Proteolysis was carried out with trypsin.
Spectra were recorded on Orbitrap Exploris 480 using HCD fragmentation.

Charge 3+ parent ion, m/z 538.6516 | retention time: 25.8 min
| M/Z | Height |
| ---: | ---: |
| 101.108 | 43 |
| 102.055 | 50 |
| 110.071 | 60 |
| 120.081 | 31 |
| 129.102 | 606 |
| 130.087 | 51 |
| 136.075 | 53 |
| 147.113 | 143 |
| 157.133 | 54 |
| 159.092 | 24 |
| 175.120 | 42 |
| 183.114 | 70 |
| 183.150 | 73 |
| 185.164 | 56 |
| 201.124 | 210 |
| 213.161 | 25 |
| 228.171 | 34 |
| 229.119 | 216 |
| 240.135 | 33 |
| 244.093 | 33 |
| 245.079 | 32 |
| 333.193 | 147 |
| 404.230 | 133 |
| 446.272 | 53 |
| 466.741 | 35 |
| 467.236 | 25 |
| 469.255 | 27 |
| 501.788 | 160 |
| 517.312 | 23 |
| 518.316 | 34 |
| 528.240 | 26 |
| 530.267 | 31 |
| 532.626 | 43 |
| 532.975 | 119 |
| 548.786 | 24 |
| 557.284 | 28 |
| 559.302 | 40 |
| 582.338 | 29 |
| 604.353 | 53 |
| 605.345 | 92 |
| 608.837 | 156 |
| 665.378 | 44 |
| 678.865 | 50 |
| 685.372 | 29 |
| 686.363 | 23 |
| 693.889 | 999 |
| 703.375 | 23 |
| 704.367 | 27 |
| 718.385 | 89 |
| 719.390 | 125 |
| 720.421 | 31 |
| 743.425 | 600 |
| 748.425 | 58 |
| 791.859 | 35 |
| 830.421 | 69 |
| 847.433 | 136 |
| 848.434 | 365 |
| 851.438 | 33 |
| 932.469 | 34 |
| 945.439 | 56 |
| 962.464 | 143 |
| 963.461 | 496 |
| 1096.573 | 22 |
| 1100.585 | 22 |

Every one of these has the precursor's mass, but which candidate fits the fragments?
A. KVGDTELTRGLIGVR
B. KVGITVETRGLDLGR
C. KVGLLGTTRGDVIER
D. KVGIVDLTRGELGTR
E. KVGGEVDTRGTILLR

Which one? D, KVGIVDLTRGELGTR. Matched b and y ions by option: 6 for A, 7 for B, 7 for C, 10 for D and 7 for E.

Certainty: almost certain, 99%
Fragment assignments: 693.889 -> y(13)++, 743.425 -> y(14)++, 501.788 -> y(9)++, 608.837 -> y(11)++, 532.975 -> p-NH3+++, 446.272 -> y(4), 102.055 -> immonium E, 665.378 -> y(12)++, 101.108 -> a(1), 175.120 -> y(1), 559.302 -> y(10)++, 228.171 -> b(2), 720.421 -> b(14)++, 685.372 -> y(13)-NH3++